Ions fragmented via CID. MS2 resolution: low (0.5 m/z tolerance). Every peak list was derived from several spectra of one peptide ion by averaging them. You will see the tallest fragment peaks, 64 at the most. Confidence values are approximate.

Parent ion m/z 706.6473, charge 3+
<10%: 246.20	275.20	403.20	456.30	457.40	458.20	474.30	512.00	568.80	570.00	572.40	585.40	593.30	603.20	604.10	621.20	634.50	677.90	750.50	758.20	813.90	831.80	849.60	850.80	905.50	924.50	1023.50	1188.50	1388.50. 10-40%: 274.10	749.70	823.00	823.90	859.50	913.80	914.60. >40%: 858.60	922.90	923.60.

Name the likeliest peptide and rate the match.
SWEAFTEMINHAEDFYK
Probability: 99%

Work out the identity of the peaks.
a2 at 246.20, b2 at 274.10, b3 at 403.20, y3 at 457.40, y3 isotope at 458.20, y10^2 at 634.50, y12^2 at 749.70, y13-H2O^2 at 813.90, y13^2 at 823.00, y14-H2O^2 at 849.60, y14^2 at 858.60, y15-H2O^2 at 913.80, y15^2 at 922.90, y8 at 1023.50

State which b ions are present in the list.
b2 and b3.